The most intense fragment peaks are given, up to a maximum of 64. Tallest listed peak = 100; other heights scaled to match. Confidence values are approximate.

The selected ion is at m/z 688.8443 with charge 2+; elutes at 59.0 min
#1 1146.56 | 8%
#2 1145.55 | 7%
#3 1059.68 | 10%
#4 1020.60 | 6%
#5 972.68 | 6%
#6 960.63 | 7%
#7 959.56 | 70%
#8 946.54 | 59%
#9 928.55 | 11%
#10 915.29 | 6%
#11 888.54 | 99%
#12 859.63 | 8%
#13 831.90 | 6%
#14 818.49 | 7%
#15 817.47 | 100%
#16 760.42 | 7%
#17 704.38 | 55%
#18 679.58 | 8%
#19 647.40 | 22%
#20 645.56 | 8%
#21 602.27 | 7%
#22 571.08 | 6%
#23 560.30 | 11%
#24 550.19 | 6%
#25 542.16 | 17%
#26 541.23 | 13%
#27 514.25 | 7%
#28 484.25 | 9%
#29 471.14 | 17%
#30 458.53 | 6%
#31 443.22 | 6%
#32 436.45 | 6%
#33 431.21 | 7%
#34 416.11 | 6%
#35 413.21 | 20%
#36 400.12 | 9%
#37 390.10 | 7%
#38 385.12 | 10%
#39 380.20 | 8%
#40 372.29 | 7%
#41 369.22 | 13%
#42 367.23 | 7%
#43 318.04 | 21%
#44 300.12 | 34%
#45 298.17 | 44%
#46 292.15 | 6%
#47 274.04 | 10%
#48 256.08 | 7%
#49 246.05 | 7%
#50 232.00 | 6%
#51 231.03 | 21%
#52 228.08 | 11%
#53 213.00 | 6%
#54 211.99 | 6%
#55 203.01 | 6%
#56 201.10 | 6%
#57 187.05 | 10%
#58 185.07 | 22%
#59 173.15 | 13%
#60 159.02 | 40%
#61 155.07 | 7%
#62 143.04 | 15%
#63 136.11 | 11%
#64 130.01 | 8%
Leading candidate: SGSWAAIYQDIR(+10)
Est. probability: 0.99
Other contenders: none
Modifications: a heavy SILAC label on R12
Chemical formula: C55[13C]6H91N13[15N]4O19
Theoretical neutral mass: 1375.6760 Da
Matched intensity: 59%
Backbone bonds with an ion: 9 of 11
Source protein: Tyrosine-protein phosphatase non-receptor type 1 (PTPN1, P18031)
Organism: Homo sapiens
Identified fragments: 185.07 (y1), 298.17 (y2), 413.21 (y3), 541.23 (y4), 704.38 (y5), 817.47 (y6), 888.54 (y7), 959.56 (y8), 1145.55 (y9), 560.30 (b6), 400.12 (b4-H2O), 471.14 (b5-H2O), 542.16 (b6-H2O), 946.54 (b9-H2O), 390.10 (a4), 136.11 (imm Y), 159.02 (imm W), 960.63 (y8 M+1)

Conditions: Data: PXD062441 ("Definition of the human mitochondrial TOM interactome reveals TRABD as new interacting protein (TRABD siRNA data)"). Origin (species): Homo sapiens. The digestion used trypsin. The instrument in this experiment was Orbitrap Ascend; ions were fragmented by HCD. MS2 resolution: low (0.5 m/z tolerance).